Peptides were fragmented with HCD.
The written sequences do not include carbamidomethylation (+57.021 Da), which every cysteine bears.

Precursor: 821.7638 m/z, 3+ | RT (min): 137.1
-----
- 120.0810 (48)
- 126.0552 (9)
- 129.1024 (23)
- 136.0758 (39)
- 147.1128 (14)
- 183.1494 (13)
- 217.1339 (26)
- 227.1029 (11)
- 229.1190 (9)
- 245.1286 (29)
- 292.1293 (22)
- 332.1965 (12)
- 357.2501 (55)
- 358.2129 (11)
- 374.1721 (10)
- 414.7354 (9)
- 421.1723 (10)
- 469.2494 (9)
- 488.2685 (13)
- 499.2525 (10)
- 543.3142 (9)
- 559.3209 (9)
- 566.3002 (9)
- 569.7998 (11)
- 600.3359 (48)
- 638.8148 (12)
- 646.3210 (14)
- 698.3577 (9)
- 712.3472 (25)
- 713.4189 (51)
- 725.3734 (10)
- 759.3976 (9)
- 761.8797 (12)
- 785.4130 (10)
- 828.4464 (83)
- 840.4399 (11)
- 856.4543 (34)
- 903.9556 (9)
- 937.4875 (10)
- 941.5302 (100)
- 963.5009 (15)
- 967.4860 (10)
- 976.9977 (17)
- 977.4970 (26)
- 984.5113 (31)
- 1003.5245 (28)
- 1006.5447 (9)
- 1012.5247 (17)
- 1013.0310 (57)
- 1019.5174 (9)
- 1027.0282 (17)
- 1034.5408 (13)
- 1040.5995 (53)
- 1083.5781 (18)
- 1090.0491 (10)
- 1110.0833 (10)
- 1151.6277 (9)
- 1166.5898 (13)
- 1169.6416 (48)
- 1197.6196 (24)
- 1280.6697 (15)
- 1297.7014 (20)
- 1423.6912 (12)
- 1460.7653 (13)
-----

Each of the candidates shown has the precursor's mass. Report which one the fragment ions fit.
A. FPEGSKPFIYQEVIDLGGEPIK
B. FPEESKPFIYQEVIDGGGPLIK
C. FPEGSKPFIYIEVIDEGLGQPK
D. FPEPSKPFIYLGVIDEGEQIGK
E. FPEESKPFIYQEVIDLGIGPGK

A. Matches among the b and y ions: 20 for A, 4 for B, 9 for C, 4 for D and 5 for E.

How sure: very high
Labelled peaks: {"120.0810": "imm F", "129.1024": "y1-H2O", "136.0758": "imm Y", "147.1128": "y1", "217.1339": "a2", "227.1029": "int PE", "229.1190": "int EV", "245.1286": "b2", "292.1293": "int YQ", "357.2501": "y3", "358.2129": "int PFI", "374.1721": "b3", "421.1723": "int YQE", "499.2525": "int PEGSK", "543.3142": "y5", "600.3359": "y6", "646.3210": "b6", "712.3472": "b12²⁺", "713.4189": "y7", "761.8797": "b13²⁺", "828.4464": "y8", "941.5302": "y9", "1003.5245": "b9", "1040.5995": "y10", "1110.0833": "y20²⁺", "1151.6277": "y11-H2O", "1166.5898": "b10", "1169.6416": "y11", "1280.6697": "y12-NH3", "1297.7014": "y12", "1423.6912": "b12", "1460.7653": "y13"}